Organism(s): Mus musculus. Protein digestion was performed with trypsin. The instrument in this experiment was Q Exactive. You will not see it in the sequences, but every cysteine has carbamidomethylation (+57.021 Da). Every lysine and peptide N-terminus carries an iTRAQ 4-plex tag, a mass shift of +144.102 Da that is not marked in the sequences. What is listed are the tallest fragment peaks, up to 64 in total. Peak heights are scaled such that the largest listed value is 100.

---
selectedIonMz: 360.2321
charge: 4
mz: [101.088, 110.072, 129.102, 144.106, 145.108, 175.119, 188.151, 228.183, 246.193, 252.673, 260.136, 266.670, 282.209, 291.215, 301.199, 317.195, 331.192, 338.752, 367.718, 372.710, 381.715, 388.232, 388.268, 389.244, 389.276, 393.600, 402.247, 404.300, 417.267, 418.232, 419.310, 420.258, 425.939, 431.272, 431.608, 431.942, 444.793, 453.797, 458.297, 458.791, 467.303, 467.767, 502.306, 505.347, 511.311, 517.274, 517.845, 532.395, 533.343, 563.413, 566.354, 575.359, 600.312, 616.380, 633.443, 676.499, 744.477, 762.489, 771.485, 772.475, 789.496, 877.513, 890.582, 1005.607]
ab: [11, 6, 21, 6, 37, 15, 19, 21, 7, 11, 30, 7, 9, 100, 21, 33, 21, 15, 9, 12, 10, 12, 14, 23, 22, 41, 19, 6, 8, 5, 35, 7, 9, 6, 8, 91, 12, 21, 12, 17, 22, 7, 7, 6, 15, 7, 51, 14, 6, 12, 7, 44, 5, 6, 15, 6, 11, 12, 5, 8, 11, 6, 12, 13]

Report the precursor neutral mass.
(m/z − 1.00728) × 4 = 1436.899 Da.

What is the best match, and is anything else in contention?
DKETLKK
Match probability: 99%

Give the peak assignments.
145.108	intact tag
260.136	b(1)
266.670	b(2)^2+
282.209	y(2)^2+
291.215	y(1)
331.192	b(3)^2+
338.752	y(3)^2+
372.710	b(4)-H2O^2+
381.715	b(4)^2+
389.276	y(4)^2+
393.600	y(6)^3+
444.793	y(5)-H2O^2+
453.797	y(5)^2+
563.413	y(2)
616.380	int. KETL
676.499	y(3)

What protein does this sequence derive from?
Guanine nucleotide exchange factor VAV2 (Vav2, Q60992), residues 374 to 380; it is shared, with other genes numbering 2.

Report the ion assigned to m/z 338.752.
The peak at m/z 338.752 is the ion y(3)^2+, which here means the last 3 residues (LKK), charge 2+.

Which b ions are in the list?
b1, b2, b3 and b4.

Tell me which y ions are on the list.
y1, y2, y3, y4, y5 and y6.